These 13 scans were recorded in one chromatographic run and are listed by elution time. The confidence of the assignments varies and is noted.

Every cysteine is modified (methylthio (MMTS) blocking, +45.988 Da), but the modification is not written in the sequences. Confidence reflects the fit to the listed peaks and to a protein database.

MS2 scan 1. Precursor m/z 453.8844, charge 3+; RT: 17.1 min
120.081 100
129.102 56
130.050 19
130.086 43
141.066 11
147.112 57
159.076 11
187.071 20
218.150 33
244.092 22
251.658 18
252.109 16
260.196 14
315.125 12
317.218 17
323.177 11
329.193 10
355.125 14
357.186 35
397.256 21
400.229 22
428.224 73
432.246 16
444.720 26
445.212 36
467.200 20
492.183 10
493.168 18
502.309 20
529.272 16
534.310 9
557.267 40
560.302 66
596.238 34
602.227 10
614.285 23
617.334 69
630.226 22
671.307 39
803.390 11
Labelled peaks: 147.112 [y1 +K]; 218.150 [y2 +A]; 317.218 [y3 +V]; 432.246 [y4 +D]; 560.302 [y6 +GA]; 803.390 [y9 +GGE]; 357.186 [b3 +RAE]; 428.224 [b4 +A]; 557.267 [b5 +E]; 614.285 [b6 +G]; 671.307 [b7 +G]; 129.102 [y1-H2O]; 130.086 [y1-NH3]; 329.193 [a3]; 400.229 [a4]; 529.272 [a5]; 159.076 [EG-CO internal]; 187.071 [EG internal]; 244.092 [EGG internal]
Hits: {"RAEAEGGEGADVAK": 0.90}
Modified residues: none | Elemental formula: C54H90N18O23

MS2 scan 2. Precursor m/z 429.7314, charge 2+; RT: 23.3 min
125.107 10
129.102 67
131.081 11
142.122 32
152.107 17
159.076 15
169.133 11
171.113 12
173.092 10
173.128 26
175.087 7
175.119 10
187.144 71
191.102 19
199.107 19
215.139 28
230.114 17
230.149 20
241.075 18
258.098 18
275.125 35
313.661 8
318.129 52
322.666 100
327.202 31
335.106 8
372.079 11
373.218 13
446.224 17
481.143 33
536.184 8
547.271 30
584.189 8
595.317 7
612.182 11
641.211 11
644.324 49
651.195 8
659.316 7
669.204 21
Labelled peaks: 318.129 [y3 +PSD]; 446.224 [y4 +K]; 547.271 [y5 +T]; 644.324 [y6 +P]; 322.666 [y6²⁺]; 215.139 [b2 +LT]; 313.661 [y6-H2O²⁺]; 187.144 [a2]; 327.202 [PTK internal]
Hits: {"LTPTKPSD": 0.98}
Modified residues: none | Elemental formula: C37H63N9O14

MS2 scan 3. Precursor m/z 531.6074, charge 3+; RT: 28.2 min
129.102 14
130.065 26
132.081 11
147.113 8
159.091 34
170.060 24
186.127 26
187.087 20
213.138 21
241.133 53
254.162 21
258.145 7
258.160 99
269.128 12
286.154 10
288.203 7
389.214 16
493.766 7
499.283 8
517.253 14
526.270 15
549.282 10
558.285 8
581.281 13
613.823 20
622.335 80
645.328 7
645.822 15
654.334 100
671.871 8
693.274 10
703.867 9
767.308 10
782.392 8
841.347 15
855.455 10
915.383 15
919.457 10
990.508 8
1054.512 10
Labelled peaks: 147.113 [y1 +K]; 389.214 [y3 +NQ]; 526.270 [y4 +H]; 1054.512 [y9]; 654.334 [y11²⁺ +PR]; 703.867 [y12²⁺ +V]; 286.154 [b2 +WV]; 129.102 [y1-H2O]; 258.145 [y2-NH3]; 990.508 [y9-CH4SO]; 622.335 [y11-CH4SO²⁺]; 645.822 [y11-NH3²⁺]; 671.871 [y12-CH4SO²⁺]; 258.160 [a2]; 159.091 [Imm-W]
Hits: {"WVPRPGQM[Oxidation]VHNQK": 0.95}
Modified residues: oxidation on M8 | Elemental formula: C70H109N23O18S

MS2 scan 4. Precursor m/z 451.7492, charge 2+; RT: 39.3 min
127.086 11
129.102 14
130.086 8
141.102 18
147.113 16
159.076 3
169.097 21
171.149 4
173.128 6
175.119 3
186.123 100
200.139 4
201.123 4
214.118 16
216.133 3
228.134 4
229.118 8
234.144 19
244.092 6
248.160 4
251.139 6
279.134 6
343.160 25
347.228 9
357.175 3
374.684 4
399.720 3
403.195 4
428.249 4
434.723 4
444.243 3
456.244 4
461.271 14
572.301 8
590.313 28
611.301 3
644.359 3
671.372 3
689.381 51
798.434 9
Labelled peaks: 147.113 [y1 +K]; 234.144 [y2 +S]; 347.228 [y3 +L]; 461.271 [y4 +N]; 590.313 [y5 +E]; 689.381 [y6 +V]; 214.118 [b2 +NV]; 129.102 [y1-H2O]; 130.086 [y1-NH3]; 216.133 [y2-H2O]; 444.243 [y4-NH3]; 572.301 [y5-H2O]; 671.372 [y6-H2O]; 186.123 [a2]; 173.128 [LS-CO internal]; 200.139 [NL-CO internal]; 201.123 [LS internal]; 228.134 [NL internal]; 229.118 [VE internal]; 244.092 [EN internal]; 343.160 [VEN internal]; 357.175 [ENL internal]; 456.244 [VENL internal]
Hits: {"NVVENLSK": 0.99}
Modified residues: none | Elemental formula: C38H67N11O14 | Organism: Marchantia polymorpha

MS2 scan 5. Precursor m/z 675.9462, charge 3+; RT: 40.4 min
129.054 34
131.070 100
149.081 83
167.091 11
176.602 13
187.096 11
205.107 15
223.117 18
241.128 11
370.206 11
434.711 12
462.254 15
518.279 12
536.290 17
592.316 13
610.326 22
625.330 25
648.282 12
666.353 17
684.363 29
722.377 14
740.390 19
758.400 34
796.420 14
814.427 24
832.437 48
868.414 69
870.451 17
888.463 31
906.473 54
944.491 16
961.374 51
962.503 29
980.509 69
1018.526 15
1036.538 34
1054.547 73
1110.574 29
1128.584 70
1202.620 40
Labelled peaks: 648.282 [y5]; 625.330 [b5]; 868.414 [b7 +QD]; 434.711 [b7²⁺]; 961.374 [y8-H3PO4]
Hits: {"LREPEQDVDS[Phospho]EDEQEK": 0.80}

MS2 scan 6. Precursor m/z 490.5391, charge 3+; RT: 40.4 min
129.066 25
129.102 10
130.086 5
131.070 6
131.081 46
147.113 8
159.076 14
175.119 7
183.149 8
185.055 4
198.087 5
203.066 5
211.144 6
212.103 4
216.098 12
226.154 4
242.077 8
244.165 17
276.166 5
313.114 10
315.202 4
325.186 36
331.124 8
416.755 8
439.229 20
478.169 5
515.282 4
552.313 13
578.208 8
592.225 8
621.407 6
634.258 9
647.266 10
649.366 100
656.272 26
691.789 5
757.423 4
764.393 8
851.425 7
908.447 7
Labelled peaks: 147.113 [y1 +K]; 244.165 [y2 +P]; 315.202 [y3 +A]; 515.282 [y5 +AE]; 656.272 [y13²⁺]; 691.789 [y14²⁺ +A]; 159.076 [b2 +SA]; 216.098 [b3 +G]; 129.102 [y1-H2O]; 130.086 [y1-NH3]; 226.154 [y2-H2O]; 647.266 [y13-H2O²⁺]; 198.087 [b3-H2O]; 131.081 [a2]
Hits: {"SAGAEETAAEAEAPK, carrying a calcium ion in place of two protons (+37.947 Da) at an undetermined site": 0.90}

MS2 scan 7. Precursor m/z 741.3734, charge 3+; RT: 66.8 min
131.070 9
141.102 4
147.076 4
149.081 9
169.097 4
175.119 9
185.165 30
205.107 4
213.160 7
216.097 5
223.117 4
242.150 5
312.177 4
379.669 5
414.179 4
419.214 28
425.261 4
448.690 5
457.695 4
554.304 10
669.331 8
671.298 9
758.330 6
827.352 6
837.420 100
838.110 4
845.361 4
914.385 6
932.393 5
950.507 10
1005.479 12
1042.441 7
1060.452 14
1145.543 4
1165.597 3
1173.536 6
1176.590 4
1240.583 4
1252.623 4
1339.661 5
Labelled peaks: 175.119 [y1 +R]; 312.177 [y2 +H]; 425.261 [y3 +I]; 554.304 [y4 +E]; 669.331 [y5 +D]; 837.420 [y7 +PA]; 419.214 [y7²⁺]; 950.507 [y8 +L]; 1165.597 [y10 +SQ]; 1252.623 [y11 +S]; 1339.661 [y12 +S]; 1005.479 [y19²⁺]; 213.160 [b2 +VI]; 185.165 [a2]; 141.102 [PA-CO internal]; 169.097 [PA internal]; 216.097 [SQ internal]; 242.150 [QL internal]
Hits: {"VIPN[Deamidated]GNSSLSSSQLPADEIHR": 0.75, "VIPNGN[Deamidated]SSLSSSQLPADEIHR": 0.15}

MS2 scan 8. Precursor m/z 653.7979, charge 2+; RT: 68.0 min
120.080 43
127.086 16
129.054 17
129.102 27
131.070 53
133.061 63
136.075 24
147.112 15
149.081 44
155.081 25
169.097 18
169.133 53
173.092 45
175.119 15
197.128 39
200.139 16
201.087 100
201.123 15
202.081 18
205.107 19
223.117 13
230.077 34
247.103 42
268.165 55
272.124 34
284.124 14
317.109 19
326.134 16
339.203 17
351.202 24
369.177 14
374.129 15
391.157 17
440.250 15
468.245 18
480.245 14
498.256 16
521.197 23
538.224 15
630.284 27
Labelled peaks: 133.061 [y1 +N]; 247.103 [y2 +N]; 391.157 [y4 +GS]; 538.224 [y5 +F]; 201.087 [b2 +AE]; 272.124 [b3 +A]; 369.177 [b4 +P]; 468.245 [b5 +V]; 230.077 [y2-NH3]; 317.109 [y3-NH3]; 374.129 [y4-NH3]; 521.197 [y5-NH3]; 173.092 [a2]; 440.250 [a5]; 169.097 [AP internal]; 169.133 [PV-CO internal]; 197.128 [PV internal]; 202.081 [SN internal]; 268.165 [APV internal]; 339.203 [APVA internal]; 498.256 [PVATE internal]; 120.080 [Imm-F]
Hits: {"AEAPVATEFGSNN": 0.99}
Modified residues: none | Elemental formula: C55H83N15O22 | Organism: Marchantia polymorpha

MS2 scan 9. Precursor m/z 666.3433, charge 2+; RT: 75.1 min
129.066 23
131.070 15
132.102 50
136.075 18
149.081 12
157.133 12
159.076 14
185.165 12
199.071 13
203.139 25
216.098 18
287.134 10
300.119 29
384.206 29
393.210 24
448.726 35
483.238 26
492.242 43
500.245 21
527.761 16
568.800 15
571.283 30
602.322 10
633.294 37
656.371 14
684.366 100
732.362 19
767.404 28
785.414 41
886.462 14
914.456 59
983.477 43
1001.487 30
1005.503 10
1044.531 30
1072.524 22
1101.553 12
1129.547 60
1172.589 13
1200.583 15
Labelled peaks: 132.102 [y1 +L]; 203.139 [y2 +A]; 500.245 [b4]; 571.283 [b5 +A]; 684.366 [b6 +L]; 785.414 [b7 +T]; 393.210 [b7²⁺]; 914.456 [b8 +E]; 1001.487 [b9 +S]; 1072.524 [b10 +A]; 1129.547 [b11 +G]; 1200.583 [b12 +A]; 767.404 [b7-H2O]; 384.206 [b7-H2O²⁺]; 448.726 [b8-H2O²⁺]; 983.477 [b9-H2O]; 492.242 [b9-H2O²⁺]; 527.761 [b10-H2O²⁺]; 656.371 [a6]; 886.462 [a8]; 1044.531 [a10]; 1101.553 [a11]; 1172.589 [a12]; 129.066 [AG internal]; 159.076 [SA internal]; 216.098 [SAG internal]; 287.134 [SAGA internal]
Hits: {"RVEDALTESAGAL": 0.99}
Modified residues: none | Elemental formula: C55H94N16O22

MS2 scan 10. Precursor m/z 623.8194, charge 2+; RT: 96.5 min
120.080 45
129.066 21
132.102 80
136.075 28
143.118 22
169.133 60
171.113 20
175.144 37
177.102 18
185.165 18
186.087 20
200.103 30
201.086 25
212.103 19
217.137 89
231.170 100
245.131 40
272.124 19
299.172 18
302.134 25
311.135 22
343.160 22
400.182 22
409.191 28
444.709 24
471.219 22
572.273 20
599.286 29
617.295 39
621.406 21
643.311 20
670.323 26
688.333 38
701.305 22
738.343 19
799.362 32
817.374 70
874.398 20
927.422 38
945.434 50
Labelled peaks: 132.102 [y1 +L]; 231.170 [y2 +V]; 245.131 [b2 +LM]; 617.295 [b6]; 688.333 [b7 +A]; 817.374 [b8 +E]; 945.434 [b10 +AG]; 599.286 [b6-H2O]; 670.323 [b7-H2O]; 799.362 [b8-H2O]; 927.422 [b10-H2O]; 217.137 [a2]; 129.066 [AG internal]; 143.118 [AV-CO internal]; 171.113 [AV internal]; 200.103 [AGA internal]; 201.086 [EA internal]; 272.124 [EAA internal]; 299.172 [AGAV internal]; 302.134 [TEA internal]; 343.160 [EAAA internal]
Hits: {"LMTEAAAEAGAVL": 0.99}
Modified residues: none | Elemental formula: C53H91N13O19S

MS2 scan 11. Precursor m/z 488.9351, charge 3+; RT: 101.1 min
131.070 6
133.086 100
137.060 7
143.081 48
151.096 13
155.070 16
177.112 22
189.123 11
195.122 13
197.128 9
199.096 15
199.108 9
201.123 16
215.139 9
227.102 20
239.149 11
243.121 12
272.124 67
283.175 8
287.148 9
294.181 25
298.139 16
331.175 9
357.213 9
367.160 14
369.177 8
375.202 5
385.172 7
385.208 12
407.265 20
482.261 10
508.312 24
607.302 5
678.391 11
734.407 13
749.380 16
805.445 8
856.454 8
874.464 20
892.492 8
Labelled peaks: 189.123 [y2 +VA]; 143.081 [b2 +AA]; 272.124 [b3 +E]; 385.208 [b4 +I]; 482.261 [b5 +P]; 357.213 [a4]; 294.181 [PPV internal]; 298.139 [PEA internal]; 385.172 [PEAS internal]; 407.265 [IPPV internal]; 508.312 [PPVLT internal]
Hits: {"AAEIPPVLTPEASVA": 0.90}
Modified residues: none | Elemental formula: C66H109N15O22 | Organism: Marchantia polymorpha

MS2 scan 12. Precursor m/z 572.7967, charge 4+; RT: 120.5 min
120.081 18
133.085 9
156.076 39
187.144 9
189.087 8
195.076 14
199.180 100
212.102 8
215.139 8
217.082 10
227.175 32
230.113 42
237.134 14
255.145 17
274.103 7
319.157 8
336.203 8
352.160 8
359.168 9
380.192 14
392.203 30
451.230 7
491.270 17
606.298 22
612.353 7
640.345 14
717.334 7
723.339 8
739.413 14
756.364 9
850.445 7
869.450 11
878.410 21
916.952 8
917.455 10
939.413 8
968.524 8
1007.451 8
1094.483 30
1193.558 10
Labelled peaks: 156.076 [y1 +H]; 255.145 [y2 +V]; 392.203 [y3 +H]; 491.270 [y4 +V]; 606.298 [y5 +D]; 878.410 [y8 +GSQ]; 1007.451 [y9 +E]; 1094.483 [y10 +S]; 1193.558 [y11 +V]; 916.952 [y16²⁺]; 227.175 [b2 +LL]; 237.134 [y2-H2O]; 717.334 [y6-NH3]; 359.168 [y6-NH3²⁺]; 199.180 [a2]; 187.144 [LT-CO internal]; 189.087 [SE-CO internal]; 212.102 [TQ-H2O internal]; 215.139 [LT internal]; 217.082 [SE internal]; 230.113 [TQ internal]; 274.103 [SEG internal]; 336.203 [VHV internal]; 352.160 [DVH internal]; 380.192 [LEH internal]; 451.230 [DVHV internal]; 120.081 [Imm-F]; 917.455 [y16²⁺+i]
Hits: {"LLTQFLEHLVSEGSQDVHVH": 0.99}
Modified residues: none | Elemental formula: C102H158N28O32 | Organism: Marchantia polymorpha

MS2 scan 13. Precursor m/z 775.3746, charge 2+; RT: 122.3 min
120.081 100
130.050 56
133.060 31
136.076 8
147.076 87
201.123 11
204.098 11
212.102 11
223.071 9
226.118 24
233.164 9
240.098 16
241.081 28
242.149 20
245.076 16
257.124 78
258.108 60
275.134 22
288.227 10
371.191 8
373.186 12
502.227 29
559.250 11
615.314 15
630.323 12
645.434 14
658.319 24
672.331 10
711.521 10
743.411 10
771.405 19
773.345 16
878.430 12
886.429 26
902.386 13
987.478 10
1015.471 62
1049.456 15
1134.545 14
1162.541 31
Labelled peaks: 147.076 [y1 +Q]; 275.134 [y2 +Q]; 878.430 [y7]; 615.314 [b5]; 672.331 [b6 +G]; 771.405 [b7 +V]; 886.429 [b8 +D]; 1015.471 [b9 +E]; 1162.541 [b10 +F]; 130.050 [y1-NH3]; 257.124 [y2-H2O]; 258.108 [y2-NH3]; 371.191 [y3-NH3]; 743.411 [a7]; 987.478 [a9]; 1134.545 [a10]; 226.118 [PQ internal]; 242.149 [LQ internal]; 245.076 [DE internal]; 373.186 [PQF internal]; 502.227 [PQFE internal]; 559.250 [PQFEG internal]; 658.319 [PQFEGV internal]; 120.081 [Imm-F]
Hits: {"IPQFEGVDEFLQQ": 0.90}
Modified residues: none | Elemental formula: C71H104N16O23 | Organism: Marchantia polymorpha

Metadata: Source species: Marchantia polymorpha. Proteolytic enzyme: trypsin. Mass spectrometer: Orbitrap Exploris 480. Fragmentation method: HCD.